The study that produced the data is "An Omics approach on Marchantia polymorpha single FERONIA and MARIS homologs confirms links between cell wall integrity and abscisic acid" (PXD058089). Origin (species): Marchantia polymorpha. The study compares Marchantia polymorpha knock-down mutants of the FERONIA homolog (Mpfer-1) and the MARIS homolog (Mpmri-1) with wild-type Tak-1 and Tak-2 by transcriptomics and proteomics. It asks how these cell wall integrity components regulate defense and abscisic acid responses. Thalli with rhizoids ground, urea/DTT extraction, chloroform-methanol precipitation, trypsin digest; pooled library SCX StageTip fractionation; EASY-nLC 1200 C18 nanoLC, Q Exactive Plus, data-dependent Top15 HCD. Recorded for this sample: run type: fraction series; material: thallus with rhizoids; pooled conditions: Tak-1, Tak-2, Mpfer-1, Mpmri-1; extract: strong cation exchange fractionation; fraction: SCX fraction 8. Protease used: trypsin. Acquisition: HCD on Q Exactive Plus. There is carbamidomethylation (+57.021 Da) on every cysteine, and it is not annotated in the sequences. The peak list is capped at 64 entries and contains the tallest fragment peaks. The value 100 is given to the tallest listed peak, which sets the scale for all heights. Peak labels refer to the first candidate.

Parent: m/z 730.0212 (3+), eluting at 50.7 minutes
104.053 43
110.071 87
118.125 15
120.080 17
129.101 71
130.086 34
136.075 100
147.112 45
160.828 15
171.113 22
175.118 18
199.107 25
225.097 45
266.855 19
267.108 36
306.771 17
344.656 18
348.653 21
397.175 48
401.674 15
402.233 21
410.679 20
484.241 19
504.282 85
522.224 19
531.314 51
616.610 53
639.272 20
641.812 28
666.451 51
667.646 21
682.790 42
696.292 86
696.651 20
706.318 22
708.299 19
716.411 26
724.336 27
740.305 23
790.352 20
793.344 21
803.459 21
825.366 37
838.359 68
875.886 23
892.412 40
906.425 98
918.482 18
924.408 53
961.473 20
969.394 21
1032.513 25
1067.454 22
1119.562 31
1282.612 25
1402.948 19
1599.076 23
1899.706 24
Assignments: 147.112 -> y1 +K; 531.314 -> y5; 803.459 -> y8 +SGK; 402.233 -> y8²⁺; 918.482 -> y9 +D; 1032.513 -> y10 +N; 1119.562 -> y11 +S; 1282.612 -> y12 +Y; 641.812 -> y12²⁺; 961.473 -> y19²⁺; 267.108 -> b2 +HE; 639.272 -> b6; 696.292 -> b7 +G; 348.653 -> b7²⁺; 793.344 -> b8 +P; 397.175 -> b8²⁺; 906.425 -> b9 +L; 129.101 -> y1-H2O; 130.086 -> y1-NH3; 724.336 -> precursor-NH3³⁺; 171.113 -> LG internal; 110.071 -> imm H; 136.075 -> imm Y
Call: HESLGDGPLYSNDSGKPSLSK
Reliability: confident, 99%
Other contenders: none
PTMs: none
Theoretical neutral mass: 2187.0444 Da
Share of listed intensity explained: 48%
Bonds covered: 11 of 20
Measured neutral mass: 2187.042 Da
Residues the ladder does not order: H1-E2, S3-D6, S14-K16, P17-S20